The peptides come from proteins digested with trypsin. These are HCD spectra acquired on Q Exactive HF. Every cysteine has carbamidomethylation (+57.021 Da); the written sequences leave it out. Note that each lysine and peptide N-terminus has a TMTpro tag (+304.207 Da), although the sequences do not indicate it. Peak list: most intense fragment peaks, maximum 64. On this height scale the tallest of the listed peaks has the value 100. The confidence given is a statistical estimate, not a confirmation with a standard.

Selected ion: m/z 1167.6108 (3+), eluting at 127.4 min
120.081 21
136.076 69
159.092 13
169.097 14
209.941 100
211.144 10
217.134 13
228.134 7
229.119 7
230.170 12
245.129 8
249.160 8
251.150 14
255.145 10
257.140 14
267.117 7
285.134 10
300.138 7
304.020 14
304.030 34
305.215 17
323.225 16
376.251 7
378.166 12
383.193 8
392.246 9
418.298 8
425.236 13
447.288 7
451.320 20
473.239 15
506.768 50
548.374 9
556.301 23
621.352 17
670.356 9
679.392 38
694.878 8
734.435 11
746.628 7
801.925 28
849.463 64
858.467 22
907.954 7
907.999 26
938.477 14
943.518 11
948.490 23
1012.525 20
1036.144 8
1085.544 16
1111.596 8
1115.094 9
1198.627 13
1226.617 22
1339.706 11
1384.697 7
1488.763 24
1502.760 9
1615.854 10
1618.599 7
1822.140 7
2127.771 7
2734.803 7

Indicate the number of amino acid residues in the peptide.
The peptide has 27 residues.

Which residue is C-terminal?
Arginine, R.

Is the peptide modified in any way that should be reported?
No, none.

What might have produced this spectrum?
STQLDYVDLYIIHFPMALQPGDIFFPR
Estimated confidence: 0.99
Other contenders: none in contention

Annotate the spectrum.
imm(F): 120.081
imm(Y): 136.076
y2-NH3: 255.145
internal PMA: 300.138
intact tag: 305.215
internal DYV: 378.166
internal PGDI: 383.193
b1: 392.246
b3: 621.352
y5: 679.392
b4: 734.435
b5: 849.463
y8: 948.490
b6: 1012.525
b7: 1111.596
a8: 1198.627
b8: 1226.617
b9: 1339.706
y13: 1488.763
b10: 1502.760
b11: 1615.854

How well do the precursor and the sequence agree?
m/z calculated: 1167.6131. Resulting error: -2.0 ppm.

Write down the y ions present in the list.
y5, y8 and y13.

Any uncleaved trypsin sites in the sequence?
No, none.

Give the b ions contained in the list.
b1, b3, b4, b5, b6, b7, b8, b9, b10 and b11.